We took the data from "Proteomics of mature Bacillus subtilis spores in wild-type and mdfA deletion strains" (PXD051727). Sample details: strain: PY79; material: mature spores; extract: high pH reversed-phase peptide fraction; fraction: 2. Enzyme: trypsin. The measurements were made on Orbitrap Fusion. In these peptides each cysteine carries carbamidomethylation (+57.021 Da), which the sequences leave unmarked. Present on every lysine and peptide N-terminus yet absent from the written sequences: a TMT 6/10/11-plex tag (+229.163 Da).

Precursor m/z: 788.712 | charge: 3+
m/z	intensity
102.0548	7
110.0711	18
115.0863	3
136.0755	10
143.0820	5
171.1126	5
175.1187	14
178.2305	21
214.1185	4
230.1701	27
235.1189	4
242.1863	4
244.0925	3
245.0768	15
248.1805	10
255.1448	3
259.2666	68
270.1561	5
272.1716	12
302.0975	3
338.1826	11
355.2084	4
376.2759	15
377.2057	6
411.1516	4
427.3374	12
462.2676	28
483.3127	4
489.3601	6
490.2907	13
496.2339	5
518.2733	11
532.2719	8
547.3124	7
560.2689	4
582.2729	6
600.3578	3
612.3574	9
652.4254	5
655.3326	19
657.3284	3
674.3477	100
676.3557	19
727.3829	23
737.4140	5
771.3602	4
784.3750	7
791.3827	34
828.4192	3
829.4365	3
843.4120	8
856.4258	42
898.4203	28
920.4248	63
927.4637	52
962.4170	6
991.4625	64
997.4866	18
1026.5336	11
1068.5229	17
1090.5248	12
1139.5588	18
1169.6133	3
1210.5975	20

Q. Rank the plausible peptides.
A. {"M[Oxidation]LGEDEAVAAAVNEHYM[Oxidation]PR": "high, 99%"}

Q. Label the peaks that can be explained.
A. {"immonium E": 102.05, "immonium H": 110.07, "immonium Y": 136.08, "y1": 175.12, "int AAA": 214.12, "tag ion": 230.17, "y2-NH3": 255.14, "y2": 272.17, "int GED": 302.10, "y3-CH4SO": 355.21, "b1": 377.21, "b3-CH4SO": 483.31, "b2": 490.29, "y4-CH4SO": 518.27, "b3": 547.31, "y4": 582.27, "b4-CH4SO": 612.36, "y5-CH4SO": 655.33, "b4": 676.36, "b5-CH4SO": 727.38, "y6-CH4SO": 784.38, "b5": 791.38, "b6-CH4SO": 856.43, "y7-CH4SO": 898.42, "b6": 920.42, "b7-CH4SO": 927.46, "y7": 962.42, "b7": 991.46, "y8-CH4SO": 997.49, "b8-CH4SO": 1026.53, "y9-CH4SO": 1068.52, "b8": 1090.52, "y10-CH4SO": 1139.56, "y11-CH4SO": 1210.60}

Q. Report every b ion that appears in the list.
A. b1, b2, b3, b4, b5, b6, b7 and b8.